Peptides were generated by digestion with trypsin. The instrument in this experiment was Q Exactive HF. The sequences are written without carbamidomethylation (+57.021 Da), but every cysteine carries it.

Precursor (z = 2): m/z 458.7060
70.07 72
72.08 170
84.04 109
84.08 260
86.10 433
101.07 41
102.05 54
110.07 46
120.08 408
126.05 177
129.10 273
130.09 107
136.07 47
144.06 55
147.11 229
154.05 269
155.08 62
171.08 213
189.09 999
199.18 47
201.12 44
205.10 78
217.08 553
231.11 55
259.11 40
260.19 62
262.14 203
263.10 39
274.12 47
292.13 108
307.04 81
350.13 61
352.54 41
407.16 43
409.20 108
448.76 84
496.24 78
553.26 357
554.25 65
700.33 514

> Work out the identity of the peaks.
- 84.04: immonium E-H2O
- 84.08: immonium K-NH3
- 102.05: immonium E
- 120.08: immonium F
- 129.10: y1-H2O
- 130.09: y1-NH3
- 147.11: y1
- 189.09: a2
- 205.10: internal FG
- 217.08: b2
- 262.14: y2
- 263.10: internal FD
- 274.12: internal FGS-H2O
- 292.13: internal FGS
- 350.13: internal SFD
- 407.16: internal GSFD
- 409.20: y3
- 496.24: y4
- 553.26: y5
- 700.33: y6

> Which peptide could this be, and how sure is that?
SEFGSFDK [99%]

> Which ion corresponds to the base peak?
The peak at m/z 189.09 is assigned to a2, which represents the first 2 residues (SE), charge 1+, minus CO.

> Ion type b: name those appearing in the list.
b2.

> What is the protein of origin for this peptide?
Superoxide dismutase (BATR1942_10825, A0ABM5LYY9), residues 107 to 114.